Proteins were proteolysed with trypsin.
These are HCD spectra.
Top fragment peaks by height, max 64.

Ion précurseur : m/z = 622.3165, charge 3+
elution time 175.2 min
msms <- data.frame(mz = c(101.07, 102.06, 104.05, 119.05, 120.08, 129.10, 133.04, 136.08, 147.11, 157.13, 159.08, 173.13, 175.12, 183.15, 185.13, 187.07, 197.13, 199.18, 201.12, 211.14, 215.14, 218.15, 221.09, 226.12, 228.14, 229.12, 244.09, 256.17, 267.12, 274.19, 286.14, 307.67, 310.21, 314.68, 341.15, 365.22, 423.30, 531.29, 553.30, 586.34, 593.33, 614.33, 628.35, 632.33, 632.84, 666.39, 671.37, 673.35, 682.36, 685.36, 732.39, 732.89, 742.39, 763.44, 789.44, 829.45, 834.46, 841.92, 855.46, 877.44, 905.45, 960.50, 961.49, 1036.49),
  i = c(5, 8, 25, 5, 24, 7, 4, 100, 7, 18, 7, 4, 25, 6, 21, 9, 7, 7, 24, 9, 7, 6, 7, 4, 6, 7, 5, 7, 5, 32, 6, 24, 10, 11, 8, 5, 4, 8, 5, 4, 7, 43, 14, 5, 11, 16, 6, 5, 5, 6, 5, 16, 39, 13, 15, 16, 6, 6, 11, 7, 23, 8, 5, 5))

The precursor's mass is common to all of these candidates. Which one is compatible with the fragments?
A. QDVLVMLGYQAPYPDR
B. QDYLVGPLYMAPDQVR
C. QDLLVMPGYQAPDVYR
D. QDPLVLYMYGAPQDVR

D, sequence QDPLVLYMYGAPQDVR.

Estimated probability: 98%
Peaks accounted for: a_1 at 101.07, M immonium at 104.05, Y immonium at 136.08, y_1 at 175.12, PL-CO internal at 183.15, PL internal at 211.14, YG internal at 221.09, PQ internal at 226.12, b_2 at 244.09, y_2 at 274.19, y_5^2 at 307.67, PLV internal at 310.21, b_3 at 341.15, PLVL internal at 423.30, b_5 at 553.30, y_5 at 614.33, b_6 at 666.39, y_6 at 685.36, y_7 at 742.39, b_7 at 829.45, y_8 at 905.45, y_9 at 1036.49